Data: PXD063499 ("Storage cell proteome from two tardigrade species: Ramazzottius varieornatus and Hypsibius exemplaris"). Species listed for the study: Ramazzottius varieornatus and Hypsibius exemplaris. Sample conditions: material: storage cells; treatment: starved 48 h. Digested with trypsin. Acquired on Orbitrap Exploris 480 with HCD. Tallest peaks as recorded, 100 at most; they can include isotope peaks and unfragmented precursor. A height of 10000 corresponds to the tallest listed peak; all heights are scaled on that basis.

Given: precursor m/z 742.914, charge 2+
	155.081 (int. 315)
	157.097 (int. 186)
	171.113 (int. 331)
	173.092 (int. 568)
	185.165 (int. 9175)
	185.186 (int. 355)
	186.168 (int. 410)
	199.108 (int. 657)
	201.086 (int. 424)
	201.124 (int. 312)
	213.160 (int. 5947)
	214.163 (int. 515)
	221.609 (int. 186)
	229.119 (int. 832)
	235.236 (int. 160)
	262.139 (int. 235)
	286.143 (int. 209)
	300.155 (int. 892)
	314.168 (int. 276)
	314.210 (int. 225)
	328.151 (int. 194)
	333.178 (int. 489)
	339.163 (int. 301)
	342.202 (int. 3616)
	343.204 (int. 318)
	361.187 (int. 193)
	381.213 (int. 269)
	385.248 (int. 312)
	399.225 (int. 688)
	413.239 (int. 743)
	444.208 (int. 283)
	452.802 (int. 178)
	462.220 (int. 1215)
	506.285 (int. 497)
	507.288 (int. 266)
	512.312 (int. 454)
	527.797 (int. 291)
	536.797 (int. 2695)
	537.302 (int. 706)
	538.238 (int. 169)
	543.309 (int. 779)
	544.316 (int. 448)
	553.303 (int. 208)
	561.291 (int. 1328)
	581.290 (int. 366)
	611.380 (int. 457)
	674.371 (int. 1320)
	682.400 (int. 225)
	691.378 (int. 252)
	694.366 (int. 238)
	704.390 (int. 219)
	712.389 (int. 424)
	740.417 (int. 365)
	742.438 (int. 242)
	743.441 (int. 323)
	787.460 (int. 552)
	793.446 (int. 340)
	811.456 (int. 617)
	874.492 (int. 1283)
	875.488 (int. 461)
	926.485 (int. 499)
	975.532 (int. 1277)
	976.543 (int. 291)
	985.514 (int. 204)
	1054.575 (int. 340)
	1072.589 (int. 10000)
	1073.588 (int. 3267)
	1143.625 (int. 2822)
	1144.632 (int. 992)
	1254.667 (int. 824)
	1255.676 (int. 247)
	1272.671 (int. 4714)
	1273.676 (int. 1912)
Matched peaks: 262.139 = y2, 333.178 = y3, 462.220 = y4, 561.291 = y5, 674.371 = y6, 787.460 = y7, 874.492 = y8, 975.532 = y9, 1072.589 = y10, 536.797 = y10^2, 1143.625 = y11, 1272.671 = y12, 213.160 = b2, 342.202 = b3, 413.239 = b4, 811.456 = b8, 444.208 = y4-18, 1054.575 = y10-18, 527.797 = y10-18^2, 1254.667 = y12-18, 793.446 = b8-18, 185.165 = a2, 314.210 = a3, 385.248 = a4, 171.113 = int PT-28, 173.092 = int EA-28, 199.108 = int PT, 201.086 = int EA, 201.124 = int SI, 229.119 = int VE, 300.155 = int VEA, 399.225 = int PTSI, 512.312 = int PTSII, 611.380 = int PTSIIV, 186.168 = a2+i, 214.163 = b2+i, 343.204 = b3+i, 537.302 = y10^2+i, 875.488 = y8+i, 976.543 = y9+i, 1073.588 = y10+i, 1144.632 = y11+i, 1255.676 = y12-18+i, 1273.676 = y12+i
Candidate sequences:
  LVEAPTSIIVEADK, very strong
Molecular formula: C66H113N15O23
Share of listed intensity explained: 88%
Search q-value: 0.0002
Protein: SMP-LTD domain-containing protein (RvY_13997-1, A0A1D1VRK0)
Location: 199-212
Measured neutral mass: 1483.813 Da
Order not fixed by the main ion series: L1-V2, D13-K14